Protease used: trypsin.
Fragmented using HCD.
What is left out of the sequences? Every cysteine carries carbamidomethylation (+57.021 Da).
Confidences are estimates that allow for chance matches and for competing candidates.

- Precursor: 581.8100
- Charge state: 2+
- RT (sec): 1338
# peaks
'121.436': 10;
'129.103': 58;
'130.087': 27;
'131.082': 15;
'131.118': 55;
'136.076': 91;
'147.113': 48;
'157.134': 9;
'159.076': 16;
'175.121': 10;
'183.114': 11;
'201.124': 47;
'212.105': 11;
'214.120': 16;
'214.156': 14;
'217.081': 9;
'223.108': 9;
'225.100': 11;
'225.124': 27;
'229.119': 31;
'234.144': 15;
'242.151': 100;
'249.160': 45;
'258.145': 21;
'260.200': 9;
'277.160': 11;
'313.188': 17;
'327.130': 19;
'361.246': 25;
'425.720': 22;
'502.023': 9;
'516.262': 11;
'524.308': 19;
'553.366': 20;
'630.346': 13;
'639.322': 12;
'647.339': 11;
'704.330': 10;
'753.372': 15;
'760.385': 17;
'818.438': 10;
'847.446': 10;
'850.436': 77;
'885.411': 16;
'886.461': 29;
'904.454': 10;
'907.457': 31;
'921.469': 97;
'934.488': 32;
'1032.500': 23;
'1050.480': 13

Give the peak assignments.
147.113 = y(1)+ +K, 260.200 = y(2)+ +I, 361.246 = y(3)+ +T, 524.308 = y(4)+ +Y, 753.372 = y(6)+ +ND, 850.436 = y(7)+ +P, 425.720 = y(7)++, 921.469 = y(8)+ +A, 242.151 = b(2)+ +IQ, 313.188 = b(3)+ +A, 639.322 = b(6)+ +PND, 129.103 = y(1)-H2O+, 130.087 = y(1)-NH3+, 904.454 = y(8)-NH3+, 1032.500 = y(9)-NH3+, 516.262 = y(9)-H2O++, 225.124 = b(2)-NH3+, 885.411 = b(8)-H2O+, 214.156 = a(2)+, 212.105 = int PN, 327.130 = int PND, 704.330 = int PNDYTI, 136.076 = imm(Y)

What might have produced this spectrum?
IQAPNDYTIK (confident)